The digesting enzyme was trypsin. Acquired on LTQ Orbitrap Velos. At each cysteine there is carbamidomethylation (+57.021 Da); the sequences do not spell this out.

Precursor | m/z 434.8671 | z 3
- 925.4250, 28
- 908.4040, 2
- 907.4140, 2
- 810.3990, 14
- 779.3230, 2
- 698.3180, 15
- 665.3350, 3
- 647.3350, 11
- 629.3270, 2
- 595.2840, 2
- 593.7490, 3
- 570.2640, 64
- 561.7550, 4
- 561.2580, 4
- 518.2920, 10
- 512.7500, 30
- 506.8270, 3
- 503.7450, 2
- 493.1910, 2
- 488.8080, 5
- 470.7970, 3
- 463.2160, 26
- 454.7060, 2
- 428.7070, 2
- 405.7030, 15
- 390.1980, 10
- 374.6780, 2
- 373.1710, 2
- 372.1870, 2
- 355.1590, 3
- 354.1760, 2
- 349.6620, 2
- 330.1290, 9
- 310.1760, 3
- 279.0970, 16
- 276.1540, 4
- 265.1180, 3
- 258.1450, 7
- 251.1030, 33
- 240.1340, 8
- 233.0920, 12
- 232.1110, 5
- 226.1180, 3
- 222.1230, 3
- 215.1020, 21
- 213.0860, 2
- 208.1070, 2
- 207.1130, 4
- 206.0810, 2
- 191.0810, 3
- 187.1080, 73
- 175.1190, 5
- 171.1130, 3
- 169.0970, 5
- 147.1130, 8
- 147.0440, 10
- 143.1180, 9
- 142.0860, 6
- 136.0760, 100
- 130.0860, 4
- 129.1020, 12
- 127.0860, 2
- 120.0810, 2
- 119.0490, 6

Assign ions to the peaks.
129.10 → y1-H2O
130.09 → y1-NH3
136.08 → Y immonium
147.11 → y1
187.11 → int. DV-CO
215.10 → int. DV
251.10 → a2
258.15 → y2-H2O
276.15 → y2
279.10 → b2
330.13 → int. DVD
372.19 → y3-H2O
373.17 → y3-NH3
390.20 → y3
405.70 → y6²⁺
454.71 → y7-NH3²⁺
463.22 → y7²⁺
493.19 → b4
503.75 → y8-H2O²⁺
512.75 → y8²⁺
518.29 → y4
561.26 → y9-H2O²⁺
561.76 → y9-NH3²⁺
570.26 → y9²⁺
629.33 → y5-H2O
647.34 → y5
810.40 → y6
907.41 → y7-H2O
908.40 → y7-NH3
925.43 → y7

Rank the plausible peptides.
YDVDYEKNEK [99%]

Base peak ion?
Assignment for m/z 136.0760: Y immonium, i.e. the immonium ion of tyrosine.